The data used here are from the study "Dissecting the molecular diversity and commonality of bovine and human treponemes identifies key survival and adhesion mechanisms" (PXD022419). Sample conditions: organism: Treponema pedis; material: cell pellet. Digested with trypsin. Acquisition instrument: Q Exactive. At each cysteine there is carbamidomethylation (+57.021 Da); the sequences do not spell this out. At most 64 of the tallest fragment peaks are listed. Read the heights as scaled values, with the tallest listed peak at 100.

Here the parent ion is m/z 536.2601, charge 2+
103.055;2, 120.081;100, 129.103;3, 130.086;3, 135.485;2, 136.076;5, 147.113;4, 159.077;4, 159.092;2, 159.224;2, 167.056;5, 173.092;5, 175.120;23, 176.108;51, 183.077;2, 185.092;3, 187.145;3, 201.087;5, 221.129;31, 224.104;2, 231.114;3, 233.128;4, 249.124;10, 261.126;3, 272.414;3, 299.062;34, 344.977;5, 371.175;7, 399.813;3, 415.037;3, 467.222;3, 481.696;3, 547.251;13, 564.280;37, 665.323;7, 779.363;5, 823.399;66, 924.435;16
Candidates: {"FTGTTPYER": 0.99}
Precursor mass error: +2.2 ppm
Share of listed intensity explained: 67%
Bonds covered: 6 of 8
Measured neutral mass: 1070.506 Da
Order taken from the database: G3-T4, Y7-E8
Fragment assignments: imm F at 120.081, imm Y at 136.076, int TG at 159.077, y1 at 175.120, a2 at 221.129, b2-H2O at 231.114, int PY-CO at 233.128, b2 at 249.124, int PY at 261.126, y3 at 467.222, y4-NH3 at 547.251, y4 at 564.280, y5 at 665.323, y7 at 823.399, y8 at 924.435